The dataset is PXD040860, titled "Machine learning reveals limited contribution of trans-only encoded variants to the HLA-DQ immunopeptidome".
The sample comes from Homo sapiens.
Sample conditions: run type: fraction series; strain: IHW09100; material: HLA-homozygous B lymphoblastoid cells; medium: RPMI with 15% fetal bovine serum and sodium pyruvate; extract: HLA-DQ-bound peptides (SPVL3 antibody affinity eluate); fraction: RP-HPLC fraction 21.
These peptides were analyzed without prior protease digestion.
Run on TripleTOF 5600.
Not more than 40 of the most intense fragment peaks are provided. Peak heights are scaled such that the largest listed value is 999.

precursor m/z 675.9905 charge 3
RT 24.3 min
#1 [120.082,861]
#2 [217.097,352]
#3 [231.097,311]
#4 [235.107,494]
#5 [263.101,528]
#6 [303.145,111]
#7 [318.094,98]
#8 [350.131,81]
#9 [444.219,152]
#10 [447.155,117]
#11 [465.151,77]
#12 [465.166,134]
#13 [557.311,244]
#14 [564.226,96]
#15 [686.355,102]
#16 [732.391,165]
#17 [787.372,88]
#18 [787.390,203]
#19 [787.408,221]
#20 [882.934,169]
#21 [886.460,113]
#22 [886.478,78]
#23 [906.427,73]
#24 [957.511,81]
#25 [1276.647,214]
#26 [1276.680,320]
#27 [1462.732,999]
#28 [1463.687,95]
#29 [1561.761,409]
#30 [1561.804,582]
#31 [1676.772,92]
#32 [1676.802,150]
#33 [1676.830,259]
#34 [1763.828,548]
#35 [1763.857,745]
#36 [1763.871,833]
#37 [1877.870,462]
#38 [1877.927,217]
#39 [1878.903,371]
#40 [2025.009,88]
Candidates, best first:
#1 FDSDVGEYRAVTELGRPD - 99%
Modified residues: none; Calculated mass: 2024.9439 Da; Precursor error: +2.8 ppm; Backbone bonds with an ion: 13 of 17; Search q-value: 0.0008; Protein match: HLA class II histocompatibility antigen, DR beta 5 chain (HLA-DRB5, Q30154); Species: Homo sapiens; Precursor neutral mass: 2024.950 Da
Peak annotations: 1462.732 (y13), 120.082 (immonium F), 1763.857 (y16), 1561.804 (y14), 263.101 (b2), 235.107 (a2), 1878.903 (y17), 1276.680 (y11), 231.097 (y2), 1676.830 (y15), 557.311 (y5), 787.390 (y7), 444.219 (y4), 465.166 (b4), 447.155 (b4-H2O), 886.460 (y8), 686.355 (y6), 318.094 (internal DSD), 564.226 (b5), 350.131 (b3), 957.511 (y9)